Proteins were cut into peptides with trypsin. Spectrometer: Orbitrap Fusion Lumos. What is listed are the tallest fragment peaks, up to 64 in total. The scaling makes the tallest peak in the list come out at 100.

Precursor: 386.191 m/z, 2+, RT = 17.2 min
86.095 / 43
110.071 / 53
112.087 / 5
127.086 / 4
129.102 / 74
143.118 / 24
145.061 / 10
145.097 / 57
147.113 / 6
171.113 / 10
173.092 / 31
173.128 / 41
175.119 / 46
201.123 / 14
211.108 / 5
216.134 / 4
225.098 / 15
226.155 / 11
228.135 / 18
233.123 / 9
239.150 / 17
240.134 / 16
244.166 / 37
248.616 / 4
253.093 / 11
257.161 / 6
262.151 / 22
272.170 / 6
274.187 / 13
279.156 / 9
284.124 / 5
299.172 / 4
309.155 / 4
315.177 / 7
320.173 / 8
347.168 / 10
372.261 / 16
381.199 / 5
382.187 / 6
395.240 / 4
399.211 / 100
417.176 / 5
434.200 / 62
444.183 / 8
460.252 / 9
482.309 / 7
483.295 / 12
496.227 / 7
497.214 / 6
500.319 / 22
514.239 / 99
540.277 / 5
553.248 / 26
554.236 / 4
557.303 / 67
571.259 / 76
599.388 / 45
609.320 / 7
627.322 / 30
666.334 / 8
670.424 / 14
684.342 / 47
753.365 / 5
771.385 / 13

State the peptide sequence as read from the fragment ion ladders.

The 2+ precursor ion, m/z 386.191, has neutral mass 770.367 Da.

y series from the C-terminal end, starting value H2O + H+ (19.018):
y1 175.119: +156.101 = R
y3 347.168: +172.049 = possibly D + G
y4 434.200: +87.032 = S
y5 571.259: +137.059 = H
y6 684.342: +113.083 = L/I
Subtracting the last y ion from MH+: 87.03 = S

These singly charged ions give only part of the sequence: SLHS(172.049 Da)R. Mass does not tell L from I, so L stands for either.

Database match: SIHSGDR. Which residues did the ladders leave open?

- GD: calculated 172.048, observed 172.049
Total: 770.367 Da calculated, 770.367 Da from the precursor.

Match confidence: 0.98
Fragment annotation: 86.095 is Imm-L/I; 110.071 is Imm-H; 112.087 is Imm-R-NH3; 173.128 is a2; 175.119 is y1; 201.123 is b2; 320.173 is b3-H2O; 347.168 is y3; 417.176 is y4-NH3; 434.200 is y4; 553.248 is y5-H2O; 554.236 is y5-NH3; 571.259 is y5; 666.334 is y6-H2O; 684.342 is y6